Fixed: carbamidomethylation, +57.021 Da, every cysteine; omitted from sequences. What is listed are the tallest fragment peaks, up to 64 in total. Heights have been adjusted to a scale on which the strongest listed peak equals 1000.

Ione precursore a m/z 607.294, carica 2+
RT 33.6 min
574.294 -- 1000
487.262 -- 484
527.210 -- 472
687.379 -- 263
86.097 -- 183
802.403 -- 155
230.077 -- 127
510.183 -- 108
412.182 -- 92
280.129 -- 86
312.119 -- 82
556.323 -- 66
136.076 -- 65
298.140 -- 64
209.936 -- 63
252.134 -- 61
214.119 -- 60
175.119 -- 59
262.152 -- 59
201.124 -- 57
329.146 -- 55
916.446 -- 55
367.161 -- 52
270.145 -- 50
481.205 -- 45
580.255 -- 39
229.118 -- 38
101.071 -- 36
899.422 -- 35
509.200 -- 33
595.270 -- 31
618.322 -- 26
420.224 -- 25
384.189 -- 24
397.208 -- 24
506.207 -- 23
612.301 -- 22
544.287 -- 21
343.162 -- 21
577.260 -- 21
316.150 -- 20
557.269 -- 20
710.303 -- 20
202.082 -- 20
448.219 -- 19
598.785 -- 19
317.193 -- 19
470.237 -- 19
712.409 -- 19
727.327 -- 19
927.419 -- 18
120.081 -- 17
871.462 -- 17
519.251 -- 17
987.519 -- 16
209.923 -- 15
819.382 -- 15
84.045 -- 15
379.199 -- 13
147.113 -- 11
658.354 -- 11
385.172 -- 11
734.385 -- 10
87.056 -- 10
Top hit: [Gln->pyro-Glu]-QSVNDISPQSR
Confidence: 0.99
Modified residues: cyclisation to pyroglutamate on the N-terminus
Explained intensity: 81%
Bond coverage: 7 of 10
Organism: Synechocystis sp.
Order not shown by the fragments: Q1-V3, P8-Q9
Fragment ions: y1 (175.119), y2 (262.152), y4 (487.262), y5 (574.294), y6 (687.379), y7 (802.403), y8 (916.446), b3 (298.140), b4 (412.182), b5 (527.210), b7 (727.327), y4-NH3 (470.237), y5-NH3 (557.269), y8-NH3 (899.422), b3-H2O (280.129), b5-H2O (509.200), b5-NH3 (510.183), b7-NH3 (710.303), a1 (84.045), a3 (270.145), a4 (384.189), parent-NH3++ (598.785), int IS (201.124), int ND-CO (202.082), int VN (214.119), int DI (229.118), int ND (230.077), int DIS (316.150), int VND (329.146), int NDI (343.162), immonium L/I (86.097), immonium N (87.056), immonium Q (101.071)

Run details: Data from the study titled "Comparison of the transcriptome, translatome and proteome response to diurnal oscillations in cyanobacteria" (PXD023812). Organism: Synechocystis sp. PCC 6803 substr. GT-I. Recorded for this sample: strain: PCC 6803 substrain GT-I; material: cells; medium: BG-11; setting: turbidostat photobioreactor, artificial day-night light regime, 7% CO2. The proteins had been digested by trypsin. Which instrument and fragmentation? Q Exactive HF and HCD.